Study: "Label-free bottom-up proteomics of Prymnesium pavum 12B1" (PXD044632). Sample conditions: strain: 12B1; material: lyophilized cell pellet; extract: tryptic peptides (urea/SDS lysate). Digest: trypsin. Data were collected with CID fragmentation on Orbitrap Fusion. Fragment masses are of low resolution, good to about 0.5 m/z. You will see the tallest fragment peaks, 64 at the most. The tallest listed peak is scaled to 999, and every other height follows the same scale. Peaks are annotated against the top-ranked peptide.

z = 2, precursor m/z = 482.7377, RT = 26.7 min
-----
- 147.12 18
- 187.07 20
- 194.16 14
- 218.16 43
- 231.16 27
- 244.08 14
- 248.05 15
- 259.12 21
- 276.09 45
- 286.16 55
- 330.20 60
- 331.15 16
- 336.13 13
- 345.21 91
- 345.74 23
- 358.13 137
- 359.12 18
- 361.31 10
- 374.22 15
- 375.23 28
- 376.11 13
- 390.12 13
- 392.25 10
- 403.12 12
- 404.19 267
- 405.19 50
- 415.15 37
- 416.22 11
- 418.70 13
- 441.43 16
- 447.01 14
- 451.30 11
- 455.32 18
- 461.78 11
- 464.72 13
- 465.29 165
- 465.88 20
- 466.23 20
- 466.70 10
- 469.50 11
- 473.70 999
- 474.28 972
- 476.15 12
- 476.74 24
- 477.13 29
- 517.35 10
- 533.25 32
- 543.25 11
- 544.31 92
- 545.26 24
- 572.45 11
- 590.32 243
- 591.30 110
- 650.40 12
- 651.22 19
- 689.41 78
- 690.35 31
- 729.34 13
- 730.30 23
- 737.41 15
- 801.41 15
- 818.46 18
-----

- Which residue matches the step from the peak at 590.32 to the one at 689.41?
  Between the peaks lies a gap of 99.09, matching valine (V), for which the residue mass is 99.07.

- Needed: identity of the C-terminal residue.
  Lysine, written K.

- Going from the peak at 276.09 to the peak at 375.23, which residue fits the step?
  The interval measures 99.14 and matches valine (V), residue mass 99.07.

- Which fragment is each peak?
  218.16: y2+
259.12: b2-NH3+
276.09: b2+
330.20: y3-NH3+
345.21: y7++
358.13: b3-NH3+
359.12: b3-NH3+ isotope
375.23: b3+
404.19: y4+
405.19: y4+ isotope
415.15: b4-NH3+
416.22: b4-NH3+ isotope
473.70: prec-H2O++
544.31: b5-NH3+
545.26: b5-NH3+ isotope
590.32: y6+
591.30: y6+ isotope
689.41: y7+
690.35: y7+ isotope
730.30: b7-NH3+

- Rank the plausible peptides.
  QFVGEGEAK
Confidence: 0.99

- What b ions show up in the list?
  b2 and b3.

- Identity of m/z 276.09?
  m/z 276.09 is assigned as b2+, that is, the first 2 residues (QF), charge 1+.

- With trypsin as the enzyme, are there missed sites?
  None.